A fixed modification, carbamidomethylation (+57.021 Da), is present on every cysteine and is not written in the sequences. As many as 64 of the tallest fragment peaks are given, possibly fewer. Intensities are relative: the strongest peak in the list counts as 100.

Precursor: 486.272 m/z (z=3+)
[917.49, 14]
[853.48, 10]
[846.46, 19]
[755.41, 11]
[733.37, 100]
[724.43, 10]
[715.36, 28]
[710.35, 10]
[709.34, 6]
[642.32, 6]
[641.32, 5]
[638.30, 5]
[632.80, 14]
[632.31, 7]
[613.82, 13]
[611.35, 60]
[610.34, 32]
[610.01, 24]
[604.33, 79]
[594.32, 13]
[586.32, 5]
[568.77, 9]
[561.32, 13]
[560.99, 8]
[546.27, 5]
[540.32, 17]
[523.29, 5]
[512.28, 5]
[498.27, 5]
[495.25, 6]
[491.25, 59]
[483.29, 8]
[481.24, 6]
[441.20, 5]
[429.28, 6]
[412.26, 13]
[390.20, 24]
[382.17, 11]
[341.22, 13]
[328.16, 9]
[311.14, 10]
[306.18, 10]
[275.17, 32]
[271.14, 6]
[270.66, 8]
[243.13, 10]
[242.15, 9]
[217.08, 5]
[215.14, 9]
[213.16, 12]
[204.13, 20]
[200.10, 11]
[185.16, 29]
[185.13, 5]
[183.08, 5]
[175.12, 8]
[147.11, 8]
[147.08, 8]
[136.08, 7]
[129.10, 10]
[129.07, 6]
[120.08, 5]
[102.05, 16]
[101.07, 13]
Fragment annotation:
y1 +K	147.11
y2 +G	204.13
y3 +A	275.17
y4 +D	390.20
y5 +T	491.25
y6 +L	604.33
y7 +E	733.37
y8 +L	846.46
y9 +A	917.49
b2 +VL	213.16
b3 +Q	341.22
b4 +A	412.26
b5 +Q	540.32
b6 +A	611.35
b7 +L	724.43
b8 +E	853.48
y1-H2O	129.10
y6-H2O	586.32
y7-H2O	715.36
y12-H2O^2	613.82
b6-NH3	594.32
a2	185.16
internal AG	129.07
internal AL	185.13
internal QA	200.10
internal LT	215.14
internal TD	217.08
internal LQ	242.15
internal LE	243.13
internal AQA	271.14
internal QAQ	328.16
Q immonium	101.07
E immonium	102.05
Sequences that fit:
1) VLQAQALELTDAGK | 99%
Calculated monoisotopic mass: 1455.7933 Da
Explained intensity: 72%
Bond coverage: 12 of 13
Protein: Mitotic chromosome and X-chromosome-associated protein mix-1 (mix-1, Q09591)
Protein positions: 1199-1212
Organism: Caenorhabditis elegans
Order not fixed by the main ion series: V1-L2

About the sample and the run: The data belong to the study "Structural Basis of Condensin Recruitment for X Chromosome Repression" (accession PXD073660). The sample was sourced from Caenorhabditis elegans. Experimental condition: treatment: BS3 cross-linking; dose: 0.5 mM BS3; extract: in-gel trypsin digest of cross-linked bands. The digest was prepared with trypsin. The mass spectrometer used for acquisition was Orbitrap Ascend.